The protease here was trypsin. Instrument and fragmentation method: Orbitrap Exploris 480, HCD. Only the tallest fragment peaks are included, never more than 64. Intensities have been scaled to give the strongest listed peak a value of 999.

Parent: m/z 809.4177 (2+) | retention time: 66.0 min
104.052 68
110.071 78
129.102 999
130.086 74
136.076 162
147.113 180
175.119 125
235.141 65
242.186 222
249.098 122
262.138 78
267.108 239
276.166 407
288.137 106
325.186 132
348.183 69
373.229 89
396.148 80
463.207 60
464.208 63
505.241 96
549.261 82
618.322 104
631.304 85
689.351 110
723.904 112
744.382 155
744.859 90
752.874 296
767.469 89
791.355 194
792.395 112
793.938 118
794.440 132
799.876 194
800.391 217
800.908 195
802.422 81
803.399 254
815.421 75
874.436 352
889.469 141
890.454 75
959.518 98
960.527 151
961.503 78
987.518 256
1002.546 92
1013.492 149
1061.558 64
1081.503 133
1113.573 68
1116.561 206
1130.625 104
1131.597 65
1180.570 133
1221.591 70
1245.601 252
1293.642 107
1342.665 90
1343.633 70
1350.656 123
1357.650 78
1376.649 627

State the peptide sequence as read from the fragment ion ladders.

The precursor at m/z 809.4177 with charge 2+ has a neutral mass of 1616.821 Da.

Reading from the C-terminal end, the y series starts at water plus a proton (19.018):
y1 175.119: +156.101 = R
y2 276.166: +101.047 = T
y4 505.241: +229.075 = a gap that could be D + N
y5 618.322: +113.081 = L/I
y6 689.351: +71.029 = A
y7 803.399: +114.048 = N
y8 874.436: +71.037 = A
y9 987.518: +113.082 = L/I
y10 1116.561: +129.043 = E
y11 1245.601: +129.040 = E
y12 1376.649: +131.048 = M
Delta (MH+ - last y): 241.18 = a gap that could be K + L/I

From a start of one proton (1.007), the b ions read from the N-terminal end:
b2 242.186: +241.179 = a gap that could be K + L/I
b3 373.229: +131.043 = M
b5 631.304: +258.075 = perhaps E + E
b6 744.382: +113.078 = L/I
b7 815.421: +71.039 = A
b? 1342.665: +527.244 = an unassigned stretch
Spacing between the final b ion and MH+ minus water: 257.15 = a gap that could be E + K, or R + T

That gives {241.179}MEELANAL{229.075}TR; these steps do not settle the rest. Each L may be isoleucine.

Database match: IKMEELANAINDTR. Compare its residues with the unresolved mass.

IK weighs 241.179, for the gap of 241.179.
ND weighs 229.070, for the gap of 229.075.
Peptide mass: 1616.819 Da (calculated).

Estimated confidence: 99%
Fragment assignments: Imm-M = 104.052 | y1 = 175.119 | b2 = 242.186 | y2 = 276.166 | b3 = 373.229 | y4 = 505.241 | y5 = 618.322 | b5 = 631.304 | y6 = 689.351 | b6 = 744.382 | y13++ = 752.874 | prec-NH3++ = 800.908 | y7 = 803.399 | b7 = 815.421 | y8 = 874.436 | y9 = 987.518 | y10 = 1116.561 | y11 = 1245.601 | b12 = 1342.665 | y12 = 1376.649